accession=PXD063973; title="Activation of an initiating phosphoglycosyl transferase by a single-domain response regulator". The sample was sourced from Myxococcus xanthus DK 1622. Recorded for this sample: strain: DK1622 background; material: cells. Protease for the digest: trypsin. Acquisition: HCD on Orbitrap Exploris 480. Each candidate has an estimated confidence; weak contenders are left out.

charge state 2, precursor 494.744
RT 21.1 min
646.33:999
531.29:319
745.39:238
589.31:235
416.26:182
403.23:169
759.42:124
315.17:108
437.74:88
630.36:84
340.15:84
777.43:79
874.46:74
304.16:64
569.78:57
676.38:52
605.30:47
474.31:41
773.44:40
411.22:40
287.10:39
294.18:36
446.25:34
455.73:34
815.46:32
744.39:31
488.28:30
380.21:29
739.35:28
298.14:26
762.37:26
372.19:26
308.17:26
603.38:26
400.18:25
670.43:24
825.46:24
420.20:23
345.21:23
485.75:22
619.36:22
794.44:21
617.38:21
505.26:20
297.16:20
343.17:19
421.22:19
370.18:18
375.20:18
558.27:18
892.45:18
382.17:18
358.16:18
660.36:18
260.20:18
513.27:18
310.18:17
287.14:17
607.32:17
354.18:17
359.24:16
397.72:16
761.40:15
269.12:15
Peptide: GGDLGWVER
Reliability: 99%
PTMs: none | Monoisotopic mass: 987.4774 Da | Bonds covered: 5 of 8 | Source protein: Periplasmic chaperone PpiD (MXAN_2644, Q1D910) | Neutral mass: 987.473 Da | Order not fixed by the main ion series: G1-D3, E8-R9
Peak labels: 287.14 y2-NH3+, 304.16 y2+, 372.19 a5+, 380.21 y6++, 382.17 b5-H2O+, 400.18 b5+, 403.23 y3+, 485.75 p-H2O++, 589.31 y4+, 646.33 y5+, 759.42 y6+